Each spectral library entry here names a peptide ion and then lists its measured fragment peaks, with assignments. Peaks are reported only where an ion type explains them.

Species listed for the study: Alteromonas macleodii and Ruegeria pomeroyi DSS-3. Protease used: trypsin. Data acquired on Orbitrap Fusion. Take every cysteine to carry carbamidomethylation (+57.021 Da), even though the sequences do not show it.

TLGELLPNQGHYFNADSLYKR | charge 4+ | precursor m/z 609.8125
1470.721 <3> b13
1414.676 <3> y11 isotope
1413.683 <3> y11
1276.630 <9> y10
1113.567 <11> y9
1018.522 <2> y17(2+)
966.501 <7> y8
962.482 <6> y16(2+) isotope
961.981 <3> y16(2+)
905.936 <49> y15(2+) isotope
905.437 <39> y15(2+)
896.925 <8> y15-17(2+)
896.442 <3> y15-18(2+)
857.411 <7> y14(2+) isotope
856.907 <5> y14(2+)
852.459 <5> y7
848.393 <3> y14-17(2+)
800.393 <3> y13(2+) isotope
799.887 <2> y13(2+)
791.376 <4> y13-17(2+)
781.420 <7> y6
697.299 <5> internal PNQGHY
666.392 <17> y5
603.960 <12> y15(3+)
579.366 <2> y4
466.277 <7> y3
413.242 <3> internal LGEL
383.193 <3> b4-18
340.162 <5> internal PNQ
333.699 <3> y5(2+)
303.213 <3> y2
300.155 <40> internal LGE
272.160 <11> b3
254.150 <3> b3-18
243.134 <6> internal EL
215.139 <29> b2
212.103 <6> internal PN
201.123 <3> internal SL
197.128 <6> b2-18
187.144 <100> a2
187.071 <24> internal GE
175.119 <14> y1
173.128 <7> internal SL-28
171.113 <5> internal LG
159.076 <8> internal GE-28
P(correct): 0.99

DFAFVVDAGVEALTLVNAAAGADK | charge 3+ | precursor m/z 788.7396
1214.670 <14> y13
1030.547 <41> y11
929.505 <27> y10
816.422 <57> y9
717.351 <51> y8
580.279 <11> b5
532.268 <13> y6
481.207 <19> b4
461.235 <36> y5
390.196 <16> y4
343.160 <11> internal VDAG
334.139 <100> b3
286.140 <8> internal VDA
263.103 <100> b2
235.108 <71> a2
228.133 <9> internal AGV
219.113 <10> internal FA
214.118 <10> internal VN
201.087 <7> internal EA
191.117 <13> internal FA-28
187.070 <9> internal DA
159.077 <7> internal DA-28
P(correct): 0.99